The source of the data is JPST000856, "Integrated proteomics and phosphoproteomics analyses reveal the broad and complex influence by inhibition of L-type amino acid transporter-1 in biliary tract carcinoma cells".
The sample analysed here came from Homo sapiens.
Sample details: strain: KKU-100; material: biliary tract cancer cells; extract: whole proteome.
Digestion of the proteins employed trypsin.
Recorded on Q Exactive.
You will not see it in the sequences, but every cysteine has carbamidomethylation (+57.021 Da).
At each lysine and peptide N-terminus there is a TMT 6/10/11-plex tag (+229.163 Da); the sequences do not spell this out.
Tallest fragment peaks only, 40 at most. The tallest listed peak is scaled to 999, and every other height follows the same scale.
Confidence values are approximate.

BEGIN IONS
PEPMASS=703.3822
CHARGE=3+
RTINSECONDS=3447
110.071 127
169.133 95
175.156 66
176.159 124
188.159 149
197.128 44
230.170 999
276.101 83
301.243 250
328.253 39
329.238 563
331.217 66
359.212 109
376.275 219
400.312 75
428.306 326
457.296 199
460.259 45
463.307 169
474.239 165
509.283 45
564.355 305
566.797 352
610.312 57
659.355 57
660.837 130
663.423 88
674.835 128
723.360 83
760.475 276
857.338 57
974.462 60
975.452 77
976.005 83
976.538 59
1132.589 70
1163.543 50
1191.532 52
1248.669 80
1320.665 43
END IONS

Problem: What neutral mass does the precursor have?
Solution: The neutral mass is 2107.125 Da, from (m/z − 1.00728) × 3.

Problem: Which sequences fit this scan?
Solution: {"EDKGEDSEPVTSK": 0.99}

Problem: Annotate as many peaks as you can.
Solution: 230.170 = intact tag, 331.217 = a1, 359.212 = b1, 376.275 = y1, 463.307 = y2, 474.239 = b2, 509.283 = b5(2+), 564.355 = y3, 566.797 = b6(2+), 610.312 = b7(2+), 659.355 = int. DKGE, 663.423 = y4, 674.835 = b8(2+), 723.360 = b9(2+), 760.475 = y5, 1132.589 = b6